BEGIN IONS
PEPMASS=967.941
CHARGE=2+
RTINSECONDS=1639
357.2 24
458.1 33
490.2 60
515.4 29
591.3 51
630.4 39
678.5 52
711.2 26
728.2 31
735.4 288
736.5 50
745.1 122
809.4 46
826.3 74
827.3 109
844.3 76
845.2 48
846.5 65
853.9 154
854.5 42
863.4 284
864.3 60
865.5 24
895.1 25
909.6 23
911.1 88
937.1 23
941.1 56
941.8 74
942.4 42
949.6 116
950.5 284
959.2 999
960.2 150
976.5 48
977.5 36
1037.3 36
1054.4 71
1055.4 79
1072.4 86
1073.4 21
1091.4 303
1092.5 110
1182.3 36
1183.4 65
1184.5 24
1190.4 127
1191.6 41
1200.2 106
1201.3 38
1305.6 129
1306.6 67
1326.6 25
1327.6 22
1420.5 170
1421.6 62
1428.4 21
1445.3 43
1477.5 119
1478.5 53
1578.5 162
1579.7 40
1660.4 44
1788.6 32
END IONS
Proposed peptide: NNQTGN(deam)DVDIQGSTSQQK
Confidence in the match: 0.98
Close rivals: nothing close
Mods: deamidation on N6
Matched intensity: 62%
Protein match: Glucose-6-phosphate isomerase (pgi, A0A1M5WR47)
Observed mass: 1933.867 Da
Order not shown by the fragments: G12-S13, S15-Q16
Fragment annotation: 458.1 (b4); 490.2 (y4); 591.3 (y5); 728.2 (b7-NH3); 735.4 (y7); 736.5 (y7 M+1); 745.1 (b7); 826.3 (b8-H2O); 827.3 (b8-NH3); 844.3 (b8); 853.9 (y16^2+); 863.4 (y8); 864.3 (y8 M+1); 911.1 (y17^2+); 941.1 (b9-H2O); 976.5 (y9); 977.5 (y9 M+1); 1054.4 (b10-H2O); 1055.4 (b10-NH3); 1072.4 (b10); 1091.4 (y10); 1092.5 (y10 M+1); 1182.3 (b11-H2O); 1183.4 (b11-NH3); 1184.5 (b11-NH3 M+1); 1190.4 (y11); 1200.2 (b11); 1201.3 (b11 M+1); 1305.6 (y12); 1306.6 (y12 M+1); 1326.6 (b13-H2O); 1420.5 (y13); 1421.6 (y13 M+1); 1428.4 (b14-NH3); 1445.3 (b14); 1477.5 (y14); 1478.5 (y14 M+1); 1578.5 (y15); 1579.7 (y15 M+1); 1660.4 (b16); 1788.6 (b17)

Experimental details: Experimental condition: medium: YCFA medium. Protease for the digest: trypsin. For these spectra the fragmentation method was CID. The fragment scans are low resolution (about ±0.5 m/z).